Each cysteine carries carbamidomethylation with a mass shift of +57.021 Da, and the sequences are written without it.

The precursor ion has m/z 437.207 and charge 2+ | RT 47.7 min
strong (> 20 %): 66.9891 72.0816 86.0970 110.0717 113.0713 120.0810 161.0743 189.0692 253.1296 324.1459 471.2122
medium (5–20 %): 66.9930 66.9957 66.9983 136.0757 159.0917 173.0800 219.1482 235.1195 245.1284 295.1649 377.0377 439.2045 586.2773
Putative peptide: GMVFWHP (0.75)
Neutral mass: 872.399 Da
Peaks accounted for: 120.0810 [imm(F)]; 72.0816 [imm(V)]; 161.0743 [a2]; 110.0717 [imm(H)]; 189.0692 [b2]; 253.1296 [y2]; 471.2122 [internal FWH]; 324.1459 [internal WH]; 235.1195 [y2-H2O]; 586.2773 [y4]; 159.0917 [imm(W)]; 439.2045 [y3]

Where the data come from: The sample is from Caulobacter vibrioides. Experimental condition: strain: NA1000 derivative; material: cells; extract: anti-FLAG co-immunoprecipitation after formaldehyde crosslinking. Proteolysis: trypsin. The measurements used Q Exactive Plus as the mass spectrometer and HCD for fragmentation.